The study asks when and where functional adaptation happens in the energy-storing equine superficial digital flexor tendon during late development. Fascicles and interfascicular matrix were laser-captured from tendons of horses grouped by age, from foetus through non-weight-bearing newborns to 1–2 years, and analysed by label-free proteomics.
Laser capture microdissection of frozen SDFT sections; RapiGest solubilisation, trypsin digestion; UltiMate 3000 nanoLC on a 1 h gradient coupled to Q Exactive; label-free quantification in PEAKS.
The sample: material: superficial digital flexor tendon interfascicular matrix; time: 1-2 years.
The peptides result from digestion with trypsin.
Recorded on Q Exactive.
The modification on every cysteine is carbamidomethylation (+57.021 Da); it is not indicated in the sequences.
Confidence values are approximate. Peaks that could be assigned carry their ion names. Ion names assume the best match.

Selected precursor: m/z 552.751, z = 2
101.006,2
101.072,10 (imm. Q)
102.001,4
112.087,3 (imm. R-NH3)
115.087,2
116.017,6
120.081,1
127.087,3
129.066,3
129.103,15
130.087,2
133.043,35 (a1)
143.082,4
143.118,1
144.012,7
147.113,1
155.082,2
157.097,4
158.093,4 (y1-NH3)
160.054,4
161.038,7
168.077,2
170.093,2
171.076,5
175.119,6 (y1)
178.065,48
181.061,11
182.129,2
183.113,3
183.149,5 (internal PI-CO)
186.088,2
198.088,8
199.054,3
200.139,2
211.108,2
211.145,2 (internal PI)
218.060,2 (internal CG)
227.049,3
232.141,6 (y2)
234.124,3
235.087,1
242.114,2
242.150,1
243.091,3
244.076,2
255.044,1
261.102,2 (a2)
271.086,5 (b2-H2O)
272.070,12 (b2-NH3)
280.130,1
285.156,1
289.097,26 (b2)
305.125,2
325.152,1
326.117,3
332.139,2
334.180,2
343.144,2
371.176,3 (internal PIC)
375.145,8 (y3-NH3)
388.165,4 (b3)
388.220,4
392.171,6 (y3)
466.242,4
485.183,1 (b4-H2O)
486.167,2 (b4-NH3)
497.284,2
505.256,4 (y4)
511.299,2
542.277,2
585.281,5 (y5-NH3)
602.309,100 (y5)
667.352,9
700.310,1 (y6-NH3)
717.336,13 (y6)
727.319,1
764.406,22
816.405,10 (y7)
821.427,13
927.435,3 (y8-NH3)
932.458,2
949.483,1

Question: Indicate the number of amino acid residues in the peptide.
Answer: Its length is 9 residues.

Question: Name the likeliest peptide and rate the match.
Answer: CQVDPICGR
ID confidence: firm, 99%
Close rivals: none

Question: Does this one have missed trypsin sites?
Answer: The peptide contains none.

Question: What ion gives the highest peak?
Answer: The signal at m/z 602.309 corresponds to y5, namely the last 5 residues (PICGR), charge 1+.